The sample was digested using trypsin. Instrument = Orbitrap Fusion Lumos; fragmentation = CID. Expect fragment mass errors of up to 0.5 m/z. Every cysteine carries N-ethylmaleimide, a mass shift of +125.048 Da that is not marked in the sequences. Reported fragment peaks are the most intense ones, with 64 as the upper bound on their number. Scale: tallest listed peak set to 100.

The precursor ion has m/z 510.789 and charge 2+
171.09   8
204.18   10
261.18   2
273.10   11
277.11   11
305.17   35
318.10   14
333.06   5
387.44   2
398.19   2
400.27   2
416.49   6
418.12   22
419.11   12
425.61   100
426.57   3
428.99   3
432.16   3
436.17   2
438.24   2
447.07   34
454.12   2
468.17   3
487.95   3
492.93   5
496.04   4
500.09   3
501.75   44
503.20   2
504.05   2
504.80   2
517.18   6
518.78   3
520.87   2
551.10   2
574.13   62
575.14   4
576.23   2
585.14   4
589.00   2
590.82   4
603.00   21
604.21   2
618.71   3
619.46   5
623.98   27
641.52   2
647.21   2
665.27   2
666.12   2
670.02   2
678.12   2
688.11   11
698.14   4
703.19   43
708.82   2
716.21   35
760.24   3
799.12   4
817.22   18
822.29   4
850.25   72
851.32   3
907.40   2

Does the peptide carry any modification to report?
The answer is no.

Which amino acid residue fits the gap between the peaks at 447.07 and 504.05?
The step is 56.98; glycine (G) has residue mass 57.02 and matches it.

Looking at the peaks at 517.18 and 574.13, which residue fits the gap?
The two peaks differ by 56.95; this matches glycine (G), residue mass 57.02.

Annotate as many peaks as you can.
  204.18 y2 +GK
  305.17 y3 +T
  418.12 y4 +L
  517.18 y5 +V
  574.13 y6 +G
  703.19 y7 +E
  850.25 y8 +F
  425.61 y8 2+
  171.09 b2 +GL
  318.10 b3 +F
  447.07 b4 +E
  504.05 b5 +G
  603.00 b6 +V
  716.21 b7 +L
  817.22 b8 +T
  500.09 y5-NH3
  428.99 b4-H2O
  585.14 b6-H2O
  698.14 b7-H2O
  501.75 precursor-H2O 2+
  851.32 y8 isotope

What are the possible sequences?
GLFEGVLTGK - confident

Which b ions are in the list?
b2, b3, b4, b5, b6, b7 and b8.